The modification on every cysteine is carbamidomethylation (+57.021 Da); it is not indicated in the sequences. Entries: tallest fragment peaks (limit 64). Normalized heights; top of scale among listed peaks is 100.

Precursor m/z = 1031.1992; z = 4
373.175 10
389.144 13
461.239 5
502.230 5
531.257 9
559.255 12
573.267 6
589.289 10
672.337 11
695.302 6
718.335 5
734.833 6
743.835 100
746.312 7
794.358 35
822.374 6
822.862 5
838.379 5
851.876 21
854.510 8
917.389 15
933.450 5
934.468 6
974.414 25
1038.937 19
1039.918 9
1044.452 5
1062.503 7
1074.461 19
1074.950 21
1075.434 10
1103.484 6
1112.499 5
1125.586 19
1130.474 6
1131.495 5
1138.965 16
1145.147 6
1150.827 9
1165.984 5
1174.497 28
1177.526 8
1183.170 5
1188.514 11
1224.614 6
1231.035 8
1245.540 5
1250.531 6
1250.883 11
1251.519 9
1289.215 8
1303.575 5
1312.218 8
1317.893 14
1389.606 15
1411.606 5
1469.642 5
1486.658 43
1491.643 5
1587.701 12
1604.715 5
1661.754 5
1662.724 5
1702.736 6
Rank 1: AVSDWIDEQEKGSSELAEAENMDTPPDDESKEGAGEQK
Match confidence: 0.99
PTMs: none
Theoretical neutral mass: 4120.7815 Da
Precursor error: -3.3 ppm
Explained intensity: 75%
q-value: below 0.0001
Stretches of unproven order: A1-V2, S3-D4, E8-Q9, E10-E15, P26-D27, S30-K31, G33-A34, G35-K38
Peak identities:
m/z 743.835: y14^2
m/z 1486.658: y14
m/z 794.358: y15^2
m/z 1174.497: y22^2
m/z 974.414: y18^2
m/z 851.876: y16^2
m/z 1038.937: y19^2
m/z 1074.461: y20^2
m/z 1138.965: y21^2
m/z 1389.606: y13
m/z 917.389: y17^2
m/z 1317.893: y36^3
m/z 389.144: internal-SDW
m/z 1587.701: y15
m/z 559.255: b5
m/z 672.337: b6
m/z 1188.514: y33^3
m/z 589.289: y6
m/z 373.175: b4
m/z 531.257: a5
m/z 1150.827: y32^3
m/z 1231.035: y23^2
m/z 1177.526: y11
m/z 1062.503: y10
m/z 1250.531: y34^3
m/z 1130.474: y21-17^2
m/z 734.833: y14-18^2
m/z 822.374: b15-18^2
m/z 695.302: y13^2
m/z 1702.736: y16
m/z 1469.642: y14-17
m/z 718.335: y7
m/z 502.230: internal-SDWI
m/z 1044.452: b9
m/z 933.450: y9
m/z 461.239: y4
m/z 1661.754: b15
m/z 1165.984: y22-17^2
m/z 822.862: b15-17^2
m/z 1112.499: y31^3

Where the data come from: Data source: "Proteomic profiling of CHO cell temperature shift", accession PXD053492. The analysed material came from Cricetulus griseus. Experimental condition: strain: CHO-K1 (monoclonal antibody producing); material: cells; medium: SFM-II; treatment: 37 °C (no shift). Peptides were generated by digestion with trypsin. Fragmentation by HCD; spectra measured on Orbitrap Eclipse.